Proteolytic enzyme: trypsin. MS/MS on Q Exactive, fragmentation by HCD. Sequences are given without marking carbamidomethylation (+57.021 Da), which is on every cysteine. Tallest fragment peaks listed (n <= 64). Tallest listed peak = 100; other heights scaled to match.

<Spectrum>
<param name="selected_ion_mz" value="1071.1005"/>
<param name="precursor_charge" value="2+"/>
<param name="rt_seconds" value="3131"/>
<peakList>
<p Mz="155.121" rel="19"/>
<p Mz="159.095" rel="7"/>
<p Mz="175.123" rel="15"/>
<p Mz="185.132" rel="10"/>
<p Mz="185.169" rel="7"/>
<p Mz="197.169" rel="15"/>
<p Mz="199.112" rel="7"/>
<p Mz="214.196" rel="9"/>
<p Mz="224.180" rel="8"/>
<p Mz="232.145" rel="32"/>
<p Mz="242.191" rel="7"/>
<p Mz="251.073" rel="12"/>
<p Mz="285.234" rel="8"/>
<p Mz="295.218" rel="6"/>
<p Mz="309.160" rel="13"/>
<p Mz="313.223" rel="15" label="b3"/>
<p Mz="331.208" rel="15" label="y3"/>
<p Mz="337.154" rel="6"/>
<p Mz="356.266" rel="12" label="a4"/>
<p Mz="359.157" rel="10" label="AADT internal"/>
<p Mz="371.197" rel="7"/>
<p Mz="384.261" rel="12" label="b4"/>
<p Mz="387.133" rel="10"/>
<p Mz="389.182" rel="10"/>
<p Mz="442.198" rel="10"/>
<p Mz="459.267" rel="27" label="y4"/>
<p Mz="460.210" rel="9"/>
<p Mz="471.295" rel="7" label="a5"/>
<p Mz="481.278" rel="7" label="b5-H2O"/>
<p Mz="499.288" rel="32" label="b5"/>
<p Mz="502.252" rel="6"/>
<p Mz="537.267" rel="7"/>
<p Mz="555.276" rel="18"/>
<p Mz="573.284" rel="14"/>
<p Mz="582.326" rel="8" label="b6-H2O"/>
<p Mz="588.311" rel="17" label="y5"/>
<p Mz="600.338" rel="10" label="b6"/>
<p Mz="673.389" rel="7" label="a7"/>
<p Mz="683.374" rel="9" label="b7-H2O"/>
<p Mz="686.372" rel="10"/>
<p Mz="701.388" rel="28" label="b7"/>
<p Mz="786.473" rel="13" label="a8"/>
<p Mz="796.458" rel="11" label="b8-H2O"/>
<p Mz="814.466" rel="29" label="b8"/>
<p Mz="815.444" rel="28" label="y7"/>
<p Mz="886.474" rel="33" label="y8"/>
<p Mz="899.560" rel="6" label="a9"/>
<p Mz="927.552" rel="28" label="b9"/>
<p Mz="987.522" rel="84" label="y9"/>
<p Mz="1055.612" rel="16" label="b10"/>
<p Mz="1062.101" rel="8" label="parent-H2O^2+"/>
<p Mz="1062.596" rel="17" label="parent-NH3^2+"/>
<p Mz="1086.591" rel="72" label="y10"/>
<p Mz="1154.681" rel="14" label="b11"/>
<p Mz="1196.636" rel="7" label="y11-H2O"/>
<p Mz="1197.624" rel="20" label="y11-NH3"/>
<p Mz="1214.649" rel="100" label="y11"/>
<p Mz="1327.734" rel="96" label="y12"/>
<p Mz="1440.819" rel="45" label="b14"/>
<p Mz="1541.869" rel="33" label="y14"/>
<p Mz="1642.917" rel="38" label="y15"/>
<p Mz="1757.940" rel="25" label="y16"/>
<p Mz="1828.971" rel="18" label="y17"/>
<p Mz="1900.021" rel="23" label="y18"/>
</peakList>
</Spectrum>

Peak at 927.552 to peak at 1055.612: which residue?
Between the peaks lies a gap of 128.060, matching glutamine (Q), for which the residue mass is 128.059.

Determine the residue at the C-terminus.
R (arginine).

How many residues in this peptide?
Its length is 20 residues.

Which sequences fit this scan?
KIAADTTLLQVTANLEQVGR
Confidence: 99%

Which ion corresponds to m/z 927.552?
m/z 927.552, ion b9, the first 9 residues (KIAADTTLL), charge 1+.